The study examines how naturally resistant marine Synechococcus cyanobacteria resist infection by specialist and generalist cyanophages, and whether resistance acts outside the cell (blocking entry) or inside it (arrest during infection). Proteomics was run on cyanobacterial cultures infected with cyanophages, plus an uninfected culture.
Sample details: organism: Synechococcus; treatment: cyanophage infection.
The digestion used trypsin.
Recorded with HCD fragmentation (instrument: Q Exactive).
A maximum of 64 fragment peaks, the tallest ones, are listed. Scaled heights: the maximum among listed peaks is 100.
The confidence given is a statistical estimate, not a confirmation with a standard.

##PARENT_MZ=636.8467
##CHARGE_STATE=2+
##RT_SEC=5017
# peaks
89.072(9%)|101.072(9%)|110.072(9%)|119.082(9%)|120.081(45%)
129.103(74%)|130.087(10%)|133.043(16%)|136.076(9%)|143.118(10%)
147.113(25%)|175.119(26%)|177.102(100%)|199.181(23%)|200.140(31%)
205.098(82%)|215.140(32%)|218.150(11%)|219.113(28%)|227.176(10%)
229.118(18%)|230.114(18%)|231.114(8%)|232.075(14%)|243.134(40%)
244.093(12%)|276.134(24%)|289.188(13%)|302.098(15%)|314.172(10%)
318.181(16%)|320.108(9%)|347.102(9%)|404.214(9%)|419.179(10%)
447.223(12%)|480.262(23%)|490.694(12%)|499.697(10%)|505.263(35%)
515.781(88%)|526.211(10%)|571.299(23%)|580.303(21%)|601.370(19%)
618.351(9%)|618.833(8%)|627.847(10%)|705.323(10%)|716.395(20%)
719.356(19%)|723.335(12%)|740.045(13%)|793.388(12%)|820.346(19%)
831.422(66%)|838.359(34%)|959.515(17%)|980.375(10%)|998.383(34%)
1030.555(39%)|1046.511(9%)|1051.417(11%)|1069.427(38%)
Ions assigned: 175.12: y1 +R, 601.37: y5, 716.40: y6 +D, 831.42: y7 +D, 959.52: y8 +K, 480.26: y8^2, 1030.56: y9 +A, 515.78: y9^2, 580.30: y10^2 +E, 243.13: b2 +LE, 314.17: b3 +A, 571.30: y10-18^2, 215.14: a2, 302.10: DDA internal
Best hit: LEAKDDALIER
How sure: 99%
Modifications: none
Elemental formula: C54H93N15O20
Share of listed intensity explained: 31%
Bond coverage: 7 of 10
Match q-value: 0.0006